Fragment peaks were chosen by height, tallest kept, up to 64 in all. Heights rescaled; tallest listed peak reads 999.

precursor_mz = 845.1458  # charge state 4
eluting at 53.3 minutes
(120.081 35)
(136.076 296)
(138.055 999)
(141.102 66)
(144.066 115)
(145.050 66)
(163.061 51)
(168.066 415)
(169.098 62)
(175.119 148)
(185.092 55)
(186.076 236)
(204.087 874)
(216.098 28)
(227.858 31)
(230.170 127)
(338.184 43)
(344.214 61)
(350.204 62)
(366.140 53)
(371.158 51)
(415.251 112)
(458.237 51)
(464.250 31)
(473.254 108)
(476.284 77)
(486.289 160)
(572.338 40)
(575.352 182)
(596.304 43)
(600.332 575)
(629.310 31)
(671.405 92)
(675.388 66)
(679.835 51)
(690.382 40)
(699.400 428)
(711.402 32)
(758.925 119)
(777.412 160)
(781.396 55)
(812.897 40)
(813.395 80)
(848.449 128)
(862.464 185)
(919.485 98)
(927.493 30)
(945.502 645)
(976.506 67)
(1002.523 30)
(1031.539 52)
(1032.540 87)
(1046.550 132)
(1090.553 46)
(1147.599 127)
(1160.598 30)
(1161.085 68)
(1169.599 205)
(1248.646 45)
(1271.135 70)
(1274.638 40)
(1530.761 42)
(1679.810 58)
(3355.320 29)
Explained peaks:
175.119	y1 +R
476.284	y4 +TTV
575.352	y5 +V
690.382	y6 +D
777.412	y7 +S
848.449	y8 +A
945.502	y9 +P
473.254	y9^2
1046.550	y10 +T
1147.599	y11 +T
1248.646	y12 +T
344.214	b1 +[+229.1629]-N
415.251	b2 +A
486.289	b3 +A
600.332	b4 +N
699.400	b5 +V
862.464	b6 +Y
919.485	b7 +G
976.506	b8 +G
1090.553	b9 +N
927.493	y9-H2O
464.250	y9-H2O^2
1274.638	b11-H2O
572.338	a4
671.405	a5
138.055	HexNAc fragment
144.066	HexNAc fragment
168.066	HexNAc-2H2O
186.076	HexNAc-H2O
204.087	HexNAc
366.140	HexHexNAc
1169.599	Y0^2
1271.135	Y1^2
141.102	int. PA-CO
169.098	int. PA
216.098	int. NT
371.158	int. PASD
136.076	Imm-Y
230.170	cleaved tag
Proposed sequence: [+229.1629]-NAANVYGGNTTTPASDVTTVR carrying about 1038 Da of N-glycan of unsettled composition, taking the precursor as the M+1 isotope peak
Est. probability: 90%
Other candidates: none
Measured neutral mass: 3376.554 Da

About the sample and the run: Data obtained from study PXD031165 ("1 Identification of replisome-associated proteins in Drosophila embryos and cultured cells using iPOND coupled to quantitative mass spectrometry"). Sample species: Drosophila melanogaster. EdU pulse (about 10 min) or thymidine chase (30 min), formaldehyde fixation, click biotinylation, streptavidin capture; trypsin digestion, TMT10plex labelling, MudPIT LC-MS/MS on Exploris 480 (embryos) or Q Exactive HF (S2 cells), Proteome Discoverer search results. Experimental condition: extract: iPOND streptavidin pull-down of EdU-labelled nascent chromatin; multiplexed conditions: EdU pulse and thymidine chase replicates. The proteins underwent trypsin digestion. Fragmentation technique: HCD.